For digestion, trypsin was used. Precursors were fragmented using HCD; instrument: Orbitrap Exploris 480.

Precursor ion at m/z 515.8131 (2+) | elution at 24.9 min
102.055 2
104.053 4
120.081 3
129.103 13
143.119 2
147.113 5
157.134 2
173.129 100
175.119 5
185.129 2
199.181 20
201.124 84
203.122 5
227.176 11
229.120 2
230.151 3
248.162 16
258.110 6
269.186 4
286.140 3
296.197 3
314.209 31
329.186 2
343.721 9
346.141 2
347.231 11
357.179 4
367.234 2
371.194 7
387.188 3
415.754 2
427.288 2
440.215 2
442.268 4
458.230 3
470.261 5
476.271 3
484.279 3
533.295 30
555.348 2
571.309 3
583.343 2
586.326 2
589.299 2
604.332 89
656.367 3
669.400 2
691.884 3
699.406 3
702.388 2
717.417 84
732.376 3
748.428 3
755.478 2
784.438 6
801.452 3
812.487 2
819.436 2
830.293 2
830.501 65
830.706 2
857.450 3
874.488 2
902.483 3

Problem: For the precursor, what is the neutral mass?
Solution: In daltons, 1029.612, from (m/z − 1.00728) × 2.

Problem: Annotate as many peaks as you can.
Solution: 173.13 = a2; 604.33 = y6; 717.42 = y7; 201.12 = b2; 830.50 = y8; 314.21 = b3; 533.30 = y5; 199.18 = int. LL-CO; 248.16 = y2; 129.10 = y1-H2O; 227.18 = int. LL; 347.23 = y3; 371.19 = int. LAGE; 258.11 = int. AGE; 147.11 = y1; 357.18 = int. AGEV; 476.27 = y4; 286.14 = int. GEV; 387.19 = int. GEVT; 230.15 = y2-H2O; 699.41 = y7-H2O; 296.20 = b3-H2O; 229.12 = int. EV; 185.13 = int. LA; 812.49 = y8-H2O; 102.06 = E immonium; 555.35 = b6; 415.75 = y8 2+; 157.13 = int. LA-CO; 586.33 = y6-H2O; 427.29 = b4

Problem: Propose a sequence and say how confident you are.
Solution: SLLLAGEVTK
ID confidence: high